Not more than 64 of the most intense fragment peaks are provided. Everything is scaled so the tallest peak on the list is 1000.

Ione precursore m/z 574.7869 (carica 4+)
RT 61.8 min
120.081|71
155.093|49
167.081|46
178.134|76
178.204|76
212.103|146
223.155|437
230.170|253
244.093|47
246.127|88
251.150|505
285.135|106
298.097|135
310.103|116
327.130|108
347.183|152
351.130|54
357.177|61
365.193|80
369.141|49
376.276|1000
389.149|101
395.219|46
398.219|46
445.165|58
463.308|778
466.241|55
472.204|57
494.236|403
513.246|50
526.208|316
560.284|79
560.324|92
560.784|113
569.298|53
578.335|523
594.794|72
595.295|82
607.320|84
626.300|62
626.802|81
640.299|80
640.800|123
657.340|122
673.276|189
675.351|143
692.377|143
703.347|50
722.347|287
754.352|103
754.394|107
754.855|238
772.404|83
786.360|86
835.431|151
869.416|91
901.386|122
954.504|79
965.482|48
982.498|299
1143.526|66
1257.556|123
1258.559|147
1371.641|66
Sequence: HLNEIDLFHC(+57.02)IDPNDSK(+229.16)
Probability correct: 99%
Next best: none in contention
PTMs: carbamidomethylation on C10 and a TMT 6/10/11-plex tag on K17; Formula: C97[13C]4H155N26[15N]O32S; Cleavages seen: 14 of 16; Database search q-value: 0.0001; Species: Mus musculus; Observed mass: 2295.118 Da; Residues the ladder does not order: H1-L2, I11-D12
Peak labels: {"120.081": "imm F", "212.103": "internal-PN", "223.155": "a2", "230.170": "cleaved tag", "244.093": "internal-NE", "251.150": "b2", "285.135": "internal-FH", "298.097": "internal-HC(+57.02)", "327.130": "internal-DPN", "347.183": "b3-H2O", "357.177": "internal-LNE", "365.193": "b3", "376.276": "y1", "389.149": "internal-C(+57.02)ID", "395.219": "y5++", "398.219": "internal-LFH", "445.165": "internal-FHC(+57.02)", "463.308": "y2", "466.241": "a4", "472.204": "internal-NEID", "494.236": "b4", "513.246": "internal-DLFH", "526.208": "internal-HC(+57.02)ID", "560.284": "b9++", "560.324": "y3-H2O", "578.335": "y3", "607.320": "b5", "640.299": "b10++", "640.800": "b10++ isotope", "675.351": "y4-NH3", "692.377": "y4", "722.347": "b6", "754.352": "b12++", "772.404": "y5-NH3", "835.431": "b7", "954.504": "a8", "982.498": "b8"}

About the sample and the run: Source species: Mus musculus. Liver lysed in 8 M urea/TEAB, digested with LysC and trypsin, TMT 10-plex labelled, basic pH reverse-phase fractionation into 24 fractions, each run 2 h on Easy nLC 1200 with Orbitrap Fusion Lumos, HCD MS2. The digestion used trypsin. Recorded with HCD fragmentation (instrument: Orbitrap Fusion Lumos).